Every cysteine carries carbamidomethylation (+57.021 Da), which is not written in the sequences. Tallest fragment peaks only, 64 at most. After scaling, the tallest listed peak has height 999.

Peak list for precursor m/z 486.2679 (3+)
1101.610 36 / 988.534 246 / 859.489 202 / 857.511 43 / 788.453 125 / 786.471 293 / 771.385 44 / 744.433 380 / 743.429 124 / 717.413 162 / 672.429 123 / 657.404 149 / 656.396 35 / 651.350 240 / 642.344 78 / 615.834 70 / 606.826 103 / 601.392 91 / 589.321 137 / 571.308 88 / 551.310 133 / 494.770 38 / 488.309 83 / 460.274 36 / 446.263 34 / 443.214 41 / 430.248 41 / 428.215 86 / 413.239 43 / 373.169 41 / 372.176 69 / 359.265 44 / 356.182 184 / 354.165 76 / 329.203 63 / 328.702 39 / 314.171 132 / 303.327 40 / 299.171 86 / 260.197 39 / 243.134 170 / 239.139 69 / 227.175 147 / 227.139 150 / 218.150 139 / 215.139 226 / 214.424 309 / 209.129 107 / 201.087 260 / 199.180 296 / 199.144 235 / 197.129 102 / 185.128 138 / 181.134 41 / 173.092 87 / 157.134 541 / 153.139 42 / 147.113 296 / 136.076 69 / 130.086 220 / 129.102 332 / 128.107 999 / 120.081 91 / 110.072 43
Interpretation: [Acetyl]-LAEIEAAKEELAK
Est. probability: 0.85
Alternatives: none in contention
PTMs: acetylation on the N-terminus
Mass error: -0.1 ppm
Cleavages seen: 11 of 12
Residues whose order the peaks leave open: E10-L11
Matched peaks:
1101.610 36 (y10) / 988.534 246 (y9) / 859.489 202 (y8) / 857.511 43 (n/a) / 788.453 125 (y7) / 786.471 293 (n/a) / 771.385 44 (n/a) / 744.433 380 (n/a) / 743.429 124 (n/a) / 717.413 162 (y6) / 672.429 123 (n/a) / 657.404 149 (n/a) / 656.396 35 (n/a) / 651.350 240 (y12^2) / 642.344 78 (y12-H2O^2) / 615.834 70 (y11^2) / 606.826 103 (y11-H2O^2) / 601.392 91 (n/a) / 589.321 137 (y5) / 571.308 88 (y5-H2O) / 551.310 133 (y10^2) / 494.770 38 (y9^2) / 488.309 83 (n/a) / 460.274 36 (y4) / 446.263 34 (n/a) / 443.214 41 (AEIE internal) / 430.248 41 (y8^2) / 428.215 86 (n/a) / 413.239 43 (n/a) / 373.169 41 (n/a) / 372.176 69 (EIE internal) / 359.265 44 (n/a) / 356.182 184 (b3) / 354.165 76 (EIE-H2O internal) / 329.203 63 (n/a) / 328.702 39 (n/a) / 314.171 132 (AEI internal) / 303.327 40 (n/a) / 299.171 86 (n/a) / 260.197 39 (n/a) / 243.134 170 (EI internal) / 239.139 69 (n/a) / 227.175 147 (n/a) / 227.139 150 (b2) / 218.150 139 (y2) / 215.139 226 (EI-CO internal) / 214.424 309 (n/a) / 209.129 107 (b2-H2O) / 201.087 260 (AE internal) / 199.180 296 (n/a) / 199.144 235 (a2) / 197.129 102 (n/a) / 185.128 138 (LA internal) / 181.134 41 (n/a) / 173.092 87 (AE-CO internal) / 157.134 541 (LA-CO internal) / 153.139 42 (n/a) / 147.113 296 (y1) / 136.076 69 (n/a) / 130.086 220 (y1-NH3) / 129.102 332 (y1-H2O) / 128.107 999 (a1) / 120.081 91 (n/a) / 110.072 43 (n/a)

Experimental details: Organism(s): Nautilia sp. PV-1. Experimental condition: strain: PV-1; material: cells; genome: NZ_CP026530. Digestion protease: trypsin. Analysis was carried out on Q Exactive HF.